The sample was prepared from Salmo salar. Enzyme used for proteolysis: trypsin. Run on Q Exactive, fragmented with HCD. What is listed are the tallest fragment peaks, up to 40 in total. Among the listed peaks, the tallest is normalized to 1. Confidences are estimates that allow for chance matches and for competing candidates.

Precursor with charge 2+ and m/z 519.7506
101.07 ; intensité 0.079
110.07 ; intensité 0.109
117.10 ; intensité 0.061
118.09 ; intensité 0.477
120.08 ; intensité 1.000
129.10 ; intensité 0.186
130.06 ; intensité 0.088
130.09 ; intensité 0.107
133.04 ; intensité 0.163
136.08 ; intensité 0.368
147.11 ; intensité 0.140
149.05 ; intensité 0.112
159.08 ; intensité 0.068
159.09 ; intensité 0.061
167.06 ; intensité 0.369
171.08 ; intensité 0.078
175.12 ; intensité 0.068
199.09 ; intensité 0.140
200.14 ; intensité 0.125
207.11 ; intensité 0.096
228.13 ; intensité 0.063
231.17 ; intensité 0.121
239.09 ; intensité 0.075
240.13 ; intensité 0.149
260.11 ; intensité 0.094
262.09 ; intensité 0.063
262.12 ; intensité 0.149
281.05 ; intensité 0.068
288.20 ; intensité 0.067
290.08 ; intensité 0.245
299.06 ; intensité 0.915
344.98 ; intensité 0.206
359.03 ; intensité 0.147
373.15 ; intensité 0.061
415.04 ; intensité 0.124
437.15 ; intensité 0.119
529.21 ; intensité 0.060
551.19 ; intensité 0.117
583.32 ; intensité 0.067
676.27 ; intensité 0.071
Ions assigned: 118.09 is y1 | 231.17 is y2 | 159.08 is b2 | 240.13 is b3-H2O | 529.21 is b5-H2O | 676.27 is b6-H2O | 437.15 is internal C[Carbamidomethyl]EF | 551.19 is internal C[Carbamidomethyl]EFN | 120.08 is immonium F | 133.04 is immonium C(cam)
Top hit: ASVC[Carbamidomethyl]EFNIV
ID confidence: fairly confident, 90%
Formula: C45H71N11O15S
Monoisotopic mass: 1037.4852 Da
Intensity explained: 34%
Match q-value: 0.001
Neutral mass: 1037.487 Da